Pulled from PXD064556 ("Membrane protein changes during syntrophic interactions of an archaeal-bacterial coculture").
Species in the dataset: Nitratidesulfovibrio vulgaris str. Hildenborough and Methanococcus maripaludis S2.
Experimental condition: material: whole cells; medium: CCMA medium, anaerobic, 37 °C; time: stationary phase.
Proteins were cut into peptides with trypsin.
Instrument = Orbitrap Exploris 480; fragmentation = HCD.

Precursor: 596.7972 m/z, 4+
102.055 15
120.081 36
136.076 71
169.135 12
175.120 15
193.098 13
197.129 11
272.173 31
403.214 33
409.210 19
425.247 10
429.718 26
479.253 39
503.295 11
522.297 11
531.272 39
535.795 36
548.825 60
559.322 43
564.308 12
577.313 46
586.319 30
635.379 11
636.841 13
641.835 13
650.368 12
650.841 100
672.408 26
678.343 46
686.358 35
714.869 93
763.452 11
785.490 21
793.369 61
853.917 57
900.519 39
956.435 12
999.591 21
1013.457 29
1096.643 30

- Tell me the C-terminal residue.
  Residue: arginine (R).

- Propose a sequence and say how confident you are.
  - RRDVMAEVLTEAGYDFQMPR	0.99

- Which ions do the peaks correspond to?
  {"b11 2+": 650.841, "b13 2+": 714.869, "Imm-Y": 136.076, "y6": 793.369, "b15 2+": 853.917, "y5": 678.343, "b10-H2O 2+": 577.313, "b8 2+": 479.253, "y4": 531.272, "Imm-F": 120.081, "b9 2+": 535.795, "b12 2+": 686.358, "y3": 403.214, "y2": 272.173, "b10 2+": 586.319, "y8": 1013.457, "b7 2+": 429.718, "Imm-E": 102.055, "y1": 175.120, "b11-H2O 2+": 641.835, "y7": 956.435}

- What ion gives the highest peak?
  m/z 650.841 corresponds to b11 2+, i.e. the first 11 residues (RRDVMAEVLTE), charge 2+.

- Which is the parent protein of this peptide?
  Aminotransferase (DVU_0841, Q72DT8, Nitratidesulfovibrio vulgaris), residues 311 to 330.